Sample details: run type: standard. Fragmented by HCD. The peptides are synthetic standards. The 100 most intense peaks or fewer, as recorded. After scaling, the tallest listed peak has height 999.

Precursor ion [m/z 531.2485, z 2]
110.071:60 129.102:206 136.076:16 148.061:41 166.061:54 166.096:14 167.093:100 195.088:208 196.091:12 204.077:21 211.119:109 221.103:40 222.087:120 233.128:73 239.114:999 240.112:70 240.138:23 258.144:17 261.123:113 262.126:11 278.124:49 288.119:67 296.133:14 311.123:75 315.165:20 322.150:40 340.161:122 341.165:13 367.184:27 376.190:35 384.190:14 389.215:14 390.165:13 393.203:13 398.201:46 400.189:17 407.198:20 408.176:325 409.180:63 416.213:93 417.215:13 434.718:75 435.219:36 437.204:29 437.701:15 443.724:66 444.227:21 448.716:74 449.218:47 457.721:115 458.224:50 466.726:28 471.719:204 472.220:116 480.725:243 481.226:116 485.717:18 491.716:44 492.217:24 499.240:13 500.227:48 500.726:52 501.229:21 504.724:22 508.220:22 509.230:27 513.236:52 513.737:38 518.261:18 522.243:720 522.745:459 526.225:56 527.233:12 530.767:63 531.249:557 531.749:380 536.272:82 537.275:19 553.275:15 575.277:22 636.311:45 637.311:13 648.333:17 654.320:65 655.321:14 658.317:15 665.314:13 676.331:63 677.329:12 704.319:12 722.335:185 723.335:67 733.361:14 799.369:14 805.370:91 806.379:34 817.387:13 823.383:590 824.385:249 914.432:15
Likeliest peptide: THTGEKPYE (prob. 99%)
PTMs: none
Elemental formula: C46H68N12O17
Calculated mass: 1060.4825 Da
Mass error: -0.1 ppm
Bonds covered: 8 of 8
Observed mass: 1060.482 Da
Order not shown by the fragments: none
Peak identities: 110.071 -> H immonium; 136.076 -> Y immonium; 148.061 -> y(1); 211.119 -> a(2); 221.103 -> b(2)-18; 233.128 -> internal-PY-28; 239.114 -> b(2); 258.144 -> internal-EK; 261.123 -> internal-PY; 262.126 -> internal-PY+i; 278.124 -> internal-HTG-18; 288.119 -> internal-TGE; 296.133 -> internal-HTG; 311.123 -> y(2); 315.165 -> internal-GEK; 322.150 -> b(3)-18; 340.161 -> b(3); 341.165 -> b(3)+i; 367.184 -> b(7)-18^2; 376.190 -> b(7)^2; 390.165 -> y(3)-18; 408.176 -> y(3); 409.180 -> y(3)+i; 416.213 -> internal-TGEK; 417.215 -> internal-TGEK+i; 448.716 -> b(8)-18^2; 449.218 -> b(8)-18^2+i; 457.721 -> b(8)^2; 458.224 -> b(8)^2+i; 471.719 -> y(8)-18^2; 472.220 -> y(8)-18^2+i; 480.725 -> y(8)^2; 481.226 -> y(8)^2+i; 508.220 -> b(5)-18; 518.261 -> y(4)-18; 522.243 -> p-18^2; 522.745 -> p-18^2+i; 526.225 -> b(5); 527.233 -> b(5)+i; 531.249 -> p^2; 531.749 -> p^2+i; 536.272 -> y(4); 537.275 -> y(4)+i; 636.311 -> b(6)-18; 637.311 -> b(6)-18+i; 654.320 -> b(6); 655.321 -> b(6)+i; 665.314 -> y(5); 704.319 -> y(6)-18; 722.335 -> y(6); 723.335 -> y(6)+i; 733.361 -> b(7)-18; 805.370 -> y(7)-18; 806.379 -> y(7)-18+i; 823.383 -> y(7); 824.385 -> y(7)+i; 914.432 -> b(8)